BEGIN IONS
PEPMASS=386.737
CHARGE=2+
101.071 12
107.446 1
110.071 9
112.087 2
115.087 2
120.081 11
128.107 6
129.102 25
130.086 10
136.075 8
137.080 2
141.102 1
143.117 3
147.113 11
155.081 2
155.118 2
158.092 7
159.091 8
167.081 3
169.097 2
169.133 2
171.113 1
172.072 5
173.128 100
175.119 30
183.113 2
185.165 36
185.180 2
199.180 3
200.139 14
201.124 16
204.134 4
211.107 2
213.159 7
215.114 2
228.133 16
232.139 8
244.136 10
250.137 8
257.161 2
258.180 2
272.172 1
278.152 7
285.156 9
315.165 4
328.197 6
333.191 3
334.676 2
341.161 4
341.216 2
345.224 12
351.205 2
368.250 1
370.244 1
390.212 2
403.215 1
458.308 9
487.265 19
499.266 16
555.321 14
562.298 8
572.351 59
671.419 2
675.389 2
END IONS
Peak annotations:
mz,ion
175.119,y1 +R
232.139,y2 +G
345.224,y3 +I
458.308,y4 +L
572.351,y5 +N
671.419,y6 +V
201.124,b2 +TV
315.165,b3 +N
158.092,y1-NH3
215.114,y2-NH3
328.197,y3-NH3
555.321,y5-NH3
183.113,b2-H2O
173.128,a2
143.117,internal-IG-CO
171.113,internal-IG
200.139,internal-NL-CO
228.133,internal-NL
341.216,internal-NLI
112.087,R-NH3 immonium
Possible sequences:
#1 TVNLIGR (prob. 99%)
PTMs: none
Elemental formula: C33H61N11O10
Calculated mass: 771.4603 Da
Backbone bonds with an ion: 6 of 6
Protein's organism: Neurospora crassa

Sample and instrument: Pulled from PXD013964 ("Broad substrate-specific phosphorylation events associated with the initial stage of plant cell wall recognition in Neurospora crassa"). Organism: Neurospora crassa. Recorded for this sample: strain: FGSC 2489; genotype: wild type; medium: Vogel's salts, pre-grown on 2% sucrose; treatment: glucomannodextrins; dose: 2 mM; time: 2 minute. Peptides were produced with trypsin as the protease. Acquisition instrument: Q Exactive.